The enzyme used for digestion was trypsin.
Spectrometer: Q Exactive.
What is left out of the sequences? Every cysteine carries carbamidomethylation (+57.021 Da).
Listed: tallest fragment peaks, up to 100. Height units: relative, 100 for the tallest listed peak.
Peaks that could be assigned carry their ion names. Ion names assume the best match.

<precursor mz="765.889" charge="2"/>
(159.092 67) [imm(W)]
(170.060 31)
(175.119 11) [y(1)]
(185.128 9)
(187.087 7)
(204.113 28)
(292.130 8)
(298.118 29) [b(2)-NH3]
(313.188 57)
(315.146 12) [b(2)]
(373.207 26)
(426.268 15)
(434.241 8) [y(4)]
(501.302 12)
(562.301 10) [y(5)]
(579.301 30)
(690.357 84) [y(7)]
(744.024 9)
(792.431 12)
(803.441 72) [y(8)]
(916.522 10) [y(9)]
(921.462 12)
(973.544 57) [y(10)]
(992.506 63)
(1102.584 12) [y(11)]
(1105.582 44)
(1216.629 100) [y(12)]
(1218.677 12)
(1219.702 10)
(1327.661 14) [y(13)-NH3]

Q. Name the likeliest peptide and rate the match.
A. WQNEGLIGAQTASR
ID confidence: 0.99

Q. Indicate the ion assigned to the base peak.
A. The peak at m/z 1216.629 is y(12): the last 12 residues (NEGLIGAQTASR), charge 1+.

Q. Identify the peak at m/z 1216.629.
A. The peak at m/z 1216.629 is the ion y(12), which here means the last 12 residues (NEGLIGAQTASR), charge 1+.

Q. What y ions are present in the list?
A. y1, y4, y5, y7, y8, y9, y10, y11 and y12.

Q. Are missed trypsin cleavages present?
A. Missed sites: 0.